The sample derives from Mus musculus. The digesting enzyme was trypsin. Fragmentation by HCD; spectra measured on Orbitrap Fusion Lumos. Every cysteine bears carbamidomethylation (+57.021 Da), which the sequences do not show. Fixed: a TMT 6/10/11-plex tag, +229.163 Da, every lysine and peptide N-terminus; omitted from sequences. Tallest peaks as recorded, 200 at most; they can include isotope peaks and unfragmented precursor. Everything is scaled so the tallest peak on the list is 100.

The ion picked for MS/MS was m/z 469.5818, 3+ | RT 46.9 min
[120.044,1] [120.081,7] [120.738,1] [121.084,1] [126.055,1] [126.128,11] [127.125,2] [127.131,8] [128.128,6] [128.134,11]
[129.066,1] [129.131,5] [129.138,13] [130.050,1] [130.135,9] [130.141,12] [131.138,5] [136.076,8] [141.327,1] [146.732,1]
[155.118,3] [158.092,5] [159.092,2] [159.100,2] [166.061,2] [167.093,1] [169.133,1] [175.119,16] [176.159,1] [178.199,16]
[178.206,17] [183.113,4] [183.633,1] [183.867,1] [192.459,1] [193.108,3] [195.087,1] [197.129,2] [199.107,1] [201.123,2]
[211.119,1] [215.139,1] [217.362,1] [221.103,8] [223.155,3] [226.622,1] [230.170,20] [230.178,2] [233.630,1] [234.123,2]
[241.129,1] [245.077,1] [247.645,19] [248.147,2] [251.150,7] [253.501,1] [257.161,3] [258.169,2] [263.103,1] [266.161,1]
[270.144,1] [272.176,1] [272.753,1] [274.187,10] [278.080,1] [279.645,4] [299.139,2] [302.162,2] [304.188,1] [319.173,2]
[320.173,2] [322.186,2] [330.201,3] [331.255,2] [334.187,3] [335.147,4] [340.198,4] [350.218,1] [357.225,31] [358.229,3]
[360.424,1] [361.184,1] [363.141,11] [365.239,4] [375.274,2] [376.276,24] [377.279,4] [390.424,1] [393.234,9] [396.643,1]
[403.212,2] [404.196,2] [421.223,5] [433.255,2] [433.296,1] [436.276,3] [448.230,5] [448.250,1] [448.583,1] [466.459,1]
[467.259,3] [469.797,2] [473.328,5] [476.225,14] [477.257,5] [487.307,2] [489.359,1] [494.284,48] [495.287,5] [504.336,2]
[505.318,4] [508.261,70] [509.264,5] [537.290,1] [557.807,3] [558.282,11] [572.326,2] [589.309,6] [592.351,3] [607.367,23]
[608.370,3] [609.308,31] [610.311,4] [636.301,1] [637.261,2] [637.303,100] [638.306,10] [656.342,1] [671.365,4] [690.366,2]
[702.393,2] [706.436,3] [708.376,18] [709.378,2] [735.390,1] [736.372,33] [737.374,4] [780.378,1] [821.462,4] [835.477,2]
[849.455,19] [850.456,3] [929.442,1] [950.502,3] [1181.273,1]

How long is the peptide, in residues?
It contains 9 residues.

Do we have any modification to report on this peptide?
Yes. Mods: oxidation on M7.

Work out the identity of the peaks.
y1 (175.119), y2 (274.187), y3 (421.223), y4 (558.282), y4 2+ (279.645), y5 (671.365), b1 (393.234), b2 (508.261), b3 (637.303), b4 (736.372), b5 (849.455), y1-NH3 (158.092), y2-NH3 (257.161), y3-CH4SO (357.225), y3-H2O (403.212), y3-NH3 (404.196), y4-CH4SO (494.284), y4-CH4SO 2+ (247.645), y5-CH4SO (607.367), y6-CH4SO (706.436), y7-CH4SO (835.477), y8-CH4SO (950.502), a1 (365.239), a3 (609.308), a4 (708.376), a5 (821.462), parent-CH4SO 3+ (448.250), int. LH-CO (223.155), int. DE (245.077), int. LH (251.150), int. VLH (350.218), imm(Y) (136.076), tag ion (230.170), tag reporter (126.128), tag reporter (127.125), tag reporter (127.131), tag reporter (128.128), tag reporter (128.134), tag reporter (129.131), tag reporter (129.138), tag reporter (130.135), tag reporter (130.141), tag reporter (131.138), y4-CH4SO 2+ isotope (248.147), y3-CH4SO isotope (358.229), parent-CH4SO 3+ isotope (448.583), y4-CH4SO isotope (495.287), b2 isotope (509.264), y5-CH4SO isotope (608.370), a3 isotope (610.311), b3 isotope (638.306), a4 isotope (709.378), b4 isotope (737.374), b5 isotope (850.456)

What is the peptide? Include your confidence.
YDEVLHM[+15.9949]VR
Conf.: confident, 99%

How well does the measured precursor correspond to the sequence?
Using the theoretical m/z of 469.5815, one obtains an error of +0.6 ppm.